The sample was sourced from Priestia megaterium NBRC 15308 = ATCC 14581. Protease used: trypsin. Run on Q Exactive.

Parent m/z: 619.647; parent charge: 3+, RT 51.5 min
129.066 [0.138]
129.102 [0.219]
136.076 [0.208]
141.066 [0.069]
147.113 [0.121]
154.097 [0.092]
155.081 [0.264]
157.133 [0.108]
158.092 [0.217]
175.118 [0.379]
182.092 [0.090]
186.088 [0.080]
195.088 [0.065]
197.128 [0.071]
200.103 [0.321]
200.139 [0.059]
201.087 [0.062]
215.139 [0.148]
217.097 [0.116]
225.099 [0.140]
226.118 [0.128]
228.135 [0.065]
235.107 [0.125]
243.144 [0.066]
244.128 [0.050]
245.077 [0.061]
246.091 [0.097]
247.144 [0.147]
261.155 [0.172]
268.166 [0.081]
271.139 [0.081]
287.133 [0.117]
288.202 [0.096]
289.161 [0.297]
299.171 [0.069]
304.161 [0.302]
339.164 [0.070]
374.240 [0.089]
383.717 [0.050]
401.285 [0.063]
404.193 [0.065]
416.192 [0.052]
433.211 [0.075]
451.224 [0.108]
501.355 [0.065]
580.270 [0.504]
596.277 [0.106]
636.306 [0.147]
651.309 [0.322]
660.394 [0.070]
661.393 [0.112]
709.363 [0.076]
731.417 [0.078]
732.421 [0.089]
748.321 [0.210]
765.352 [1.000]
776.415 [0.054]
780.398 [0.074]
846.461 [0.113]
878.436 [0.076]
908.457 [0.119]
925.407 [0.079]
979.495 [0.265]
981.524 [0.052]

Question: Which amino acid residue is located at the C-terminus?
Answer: Glutamate (E).

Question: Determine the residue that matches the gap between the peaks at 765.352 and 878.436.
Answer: The interval measures 113.084 and matches leucine or isoleucine (L/I), residue mass 113.084.

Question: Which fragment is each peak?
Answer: 304.161 [y2], 580.270 [y4], 651.309 [y5], 765.352 [y6], 878.436 [y7], 129.066 [b2], 200.103 [b3], 271.139 [b4], 908.457 [b10], 979.495 [b11], 287.133 [y2-NH3], 748.321 [y6-NH3], 182.092 [b3-H2O], 243.144 [a4], 158.092 [internal NA-CO], 186.088 [internal NA], 200.139 [internal IN-CO], 225.099 [internal SH], 228.135 [internal IN], 299.171 [internal NAI]

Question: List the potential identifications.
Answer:
* AGAAISHSVNAINAFERE	99%